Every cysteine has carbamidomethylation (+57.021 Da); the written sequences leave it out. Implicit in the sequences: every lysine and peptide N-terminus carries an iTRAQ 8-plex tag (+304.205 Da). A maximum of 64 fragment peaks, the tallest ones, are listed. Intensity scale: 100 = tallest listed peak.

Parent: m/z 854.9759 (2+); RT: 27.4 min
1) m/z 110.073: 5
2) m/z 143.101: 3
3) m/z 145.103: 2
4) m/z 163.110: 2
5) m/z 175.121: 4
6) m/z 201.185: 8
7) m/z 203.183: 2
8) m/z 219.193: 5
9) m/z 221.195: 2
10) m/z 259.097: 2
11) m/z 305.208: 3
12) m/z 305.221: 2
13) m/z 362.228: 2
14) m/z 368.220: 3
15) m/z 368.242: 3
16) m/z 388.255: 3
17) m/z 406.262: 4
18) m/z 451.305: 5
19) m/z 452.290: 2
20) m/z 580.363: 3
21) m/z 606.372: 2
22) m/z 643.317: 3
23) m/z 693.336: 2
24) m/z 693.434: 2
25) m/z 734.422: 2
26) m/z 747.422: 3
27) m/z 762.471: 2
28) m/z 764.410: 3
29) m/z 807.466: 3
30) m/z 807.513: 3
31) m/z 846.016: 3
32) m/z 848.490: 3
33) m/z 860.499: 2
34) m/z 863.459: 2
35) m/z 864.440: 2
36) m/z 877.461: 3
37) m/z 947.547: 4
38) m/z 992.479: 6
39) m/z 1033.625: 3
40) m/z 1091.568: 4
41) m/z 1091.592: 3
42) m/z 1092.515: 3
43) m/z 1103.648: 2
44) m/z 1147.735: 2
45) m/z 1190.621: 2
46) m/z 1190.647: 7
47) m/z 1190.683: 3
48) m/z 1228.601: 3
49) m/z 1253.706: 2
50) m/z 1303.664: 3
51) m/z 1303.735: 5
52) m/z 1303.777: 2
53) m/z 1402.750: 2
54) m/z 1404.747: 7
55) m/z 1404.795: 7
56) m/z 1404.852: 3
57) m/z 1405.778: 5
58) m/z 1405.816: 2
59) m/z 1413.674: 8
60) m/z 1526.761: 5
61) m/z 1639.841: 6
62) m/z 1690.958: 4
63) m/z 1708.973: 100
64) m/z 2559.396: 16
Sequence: TLSGVSLYAGAPLR
Confidence in the match: 0.90
Other possibilities: none close
Modified residues: only the fixed ones; Chemical formula: C70[13C]7H129N20[15N]O22; Calculated mass: 1707.9826 Da; Mass error: -26.5 ppm; Share of listed intensity explained: 44%; Bond coverage: 8 of 13; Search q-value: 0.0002; Measured neutral mass: 1707.937 Da; Order not fixed by the main ion series: G4-V5, Y8-G10, A11-L13
Identified fragments: y1 = 175.121, y3-NH3 = 368.220, b1 = 406.262, b3 = 606.372, y7 = 747.422, b5 = 762.471, prec-H2O++ = 846.016, y8 = 860.499, y9 = 947.547, y11 = 1103.648, y12 = 1190.647, b10 = 1253.706, y13 = 1303.735, prec = 1708.973
Likely co-fragmented peptide: SENLDEVHGQLLINIEK, 3+, precursor 853.79. Ions: y2 = 580.363, b6 = 992.479, b7 = 1091.568, b8 = 1228.601, b11 = 1526.761

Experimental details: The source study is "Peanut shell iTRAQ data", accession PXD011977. Origin (species): Arachis hypogaea. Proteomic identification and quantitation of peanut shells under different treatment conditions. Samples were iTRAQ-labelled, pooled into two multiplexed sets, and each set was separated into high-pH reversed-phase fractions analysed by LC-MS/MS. Experimental condition: run type: fraction series; material: shell; extract: high-pH reversed-phase peptide fraction; itraq channels: mixed treatment conditions. Proteins were proteolysed with trypsin. Instrument of acquisition: TripleTOF 5600.